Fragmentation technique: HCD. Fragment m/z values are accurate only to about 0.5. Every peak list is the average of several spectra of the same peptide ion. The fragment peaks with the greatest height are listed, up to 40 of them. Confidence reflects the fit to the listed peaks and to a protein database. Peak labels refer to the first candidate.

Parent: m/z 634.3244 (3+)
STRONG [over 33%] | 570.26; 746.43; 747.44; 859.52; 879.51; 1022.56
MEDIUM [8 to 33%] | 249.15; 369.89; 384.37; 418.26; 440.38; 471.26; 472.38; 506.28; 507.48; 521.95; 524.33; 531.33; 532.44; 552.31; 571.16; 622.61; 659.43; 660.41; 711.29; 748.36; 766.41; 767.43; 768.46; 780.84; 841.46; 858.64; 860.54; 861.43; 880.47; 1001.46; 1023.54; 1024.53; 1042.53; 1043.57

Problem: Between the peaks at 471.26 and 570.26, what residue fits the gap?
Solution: That is a gap of 99.00, so it matches valine (V) (residue mass 99.07).

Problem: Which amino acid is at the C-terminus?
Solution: Arginine (R).

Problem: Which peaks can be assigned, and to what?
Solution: 249.15 a2, 418.26 y3, 440.38 b8++, 471.26 b4, 521.95 b9++, 531.33 y4, 532.44 y4 M+1, 552.31 b5-H2O, 570.26 b5, 571.16 b5 M+1, 659.43 y5, 660.41 y5 M+1, 746.43 y6, 747.44 y6 M+1, 766.41 b7, 767.43 b7 M+1, 841.46 y7-H2O, 859.52 y7, 860.54 y7 M+1, 879.51 b8, 880.47 b8 M+1, 1022.56 y8, 1023.54 y8 M+1, 1042.53 b9, 1043.57 b9 M+1

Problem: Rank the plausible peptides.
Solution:
1. EM[Oxidation]HGVPVIYLSQLNER: confident

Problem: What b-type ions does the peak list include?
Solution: b4, b5, b7, b8 and b9.

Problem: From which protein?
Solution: UDP-N-acetylmuramoyl-L-alanyl-D-glutamate--2,6-diaminopimelate ligase (murE, P22188), residues 78 to 93.